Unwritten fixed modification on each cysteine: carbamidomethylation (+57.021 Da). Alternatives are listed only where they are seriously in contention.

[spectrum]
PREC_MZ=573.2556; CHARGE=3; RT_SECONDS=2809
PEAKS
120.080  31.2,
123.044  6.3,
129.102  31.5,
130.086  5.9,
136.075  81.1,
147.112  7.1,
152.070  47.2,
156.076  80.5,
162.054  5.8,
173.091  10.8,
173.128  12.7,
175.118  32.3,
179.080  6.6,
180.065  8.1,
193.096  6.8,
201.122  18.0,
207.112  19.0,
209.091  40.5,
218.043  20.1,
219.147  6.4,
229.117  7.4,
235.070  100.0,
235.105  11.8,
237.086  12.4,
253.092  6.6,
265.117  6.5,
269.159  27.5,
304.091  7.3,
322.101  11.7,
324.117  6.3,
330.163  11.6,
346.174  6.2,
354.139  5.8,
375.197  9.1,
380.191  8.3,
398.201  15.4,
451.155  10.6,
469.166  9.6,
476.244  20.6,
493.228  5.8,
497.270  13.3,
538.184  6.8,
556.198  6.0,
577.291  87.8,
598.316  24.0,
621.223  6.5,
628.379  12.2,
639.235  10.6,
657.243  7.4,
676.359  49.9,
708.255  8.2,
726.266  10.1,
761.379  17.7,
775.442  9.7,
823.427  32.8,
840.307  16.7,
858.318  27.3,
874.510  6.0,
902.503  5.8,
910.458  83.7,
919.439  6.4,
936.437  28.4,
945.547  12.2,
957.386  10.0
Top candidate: ESHDSTSNVYTVELH (confidence 0.99)
PTMs: none | Elemental formula: C72H108N20O29 | Monoisotopic mass: 1716.7591 Da | Share of listed intensity explained: 32% | From protein: Myosin-binding protein C, fast-type (Mybpc2, Q5XKE0) | Position in protein: 104-118 | Precursor neutral mass: 1716.745 Da | Termini: one end was not made by the enzyme | Order not fixed by the main ion series: E1-H3, S7-N8
Fragment assignments: y1 156.076 | y2 269.159 | y3 398.201 | y4 497.270 | y5 598.316 | y6 761.379 | b3 354.139 | b4 469.166 | b5 556.198 | b6 657.243 | b8 858.318 | b9 957.386 | y3-H2O 380.191 | b4-H2O 451.155 | b5-H2O 538.184 | b6-H2O 639.235 | b7-H2O 726.266 | b8-H2O 840.307 | int(TVE) 330.163 | int(YTVE) 493.228 | imm Y 136.075

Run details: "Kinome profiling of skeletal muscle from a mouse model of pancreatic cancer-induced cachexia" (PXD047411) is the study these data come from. The specimen is from Mus musculus. Quadriceps lysate (1 mg protein) enriched on multiplexed kinase inhibitor beads, then reduced, alkylated and digested with trypsin; C18 cleanup; nanoLC C18 120-min gradient; Orbitrap data-dependent acquisition with HCD. The peptides result from digestion with trypsin. Run on Q Exactive HF, fragmented with HCD.